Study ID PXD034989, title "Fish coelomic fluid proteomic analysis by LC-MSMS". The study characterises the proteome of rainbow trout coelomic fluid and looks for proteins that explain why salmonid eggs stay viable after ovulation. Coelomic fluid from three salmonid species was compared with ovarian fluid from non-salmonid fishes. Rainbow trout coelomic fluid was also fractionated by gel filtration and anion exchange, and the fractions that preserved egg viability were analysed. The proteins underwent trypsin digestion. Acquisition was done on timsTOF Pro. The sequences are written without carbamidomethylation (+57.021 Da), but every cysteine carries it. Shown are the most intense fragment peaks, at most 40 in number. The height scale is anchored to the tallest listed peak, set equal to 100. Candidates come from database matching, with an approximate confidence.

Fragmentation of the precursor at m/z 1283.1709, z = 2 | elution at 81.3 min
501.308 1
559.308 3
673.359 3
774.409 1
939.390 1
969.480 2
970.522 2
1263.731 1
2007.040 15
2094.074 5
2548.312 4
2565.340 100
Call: AVTSLSPPTDLNVVSNPVTGDLNVR (0.90)
Formula: C110H185N31O39
Mass error: -6.8 ppm
Bond coverage: 7 of 24
Measured neutral mass: 2564.327 Da
Order taken from the database: A1-L5, P7-D10, L11-N16, P17-V18, G20-D21, L22-R25
Marked peaks: y_4 501.308; b_6 559.308; y_6 673.359; y_7 774.409; b_10 969.480; y_9 970.522; y_19 2007.040; y_20 2094.074; parent 2565.340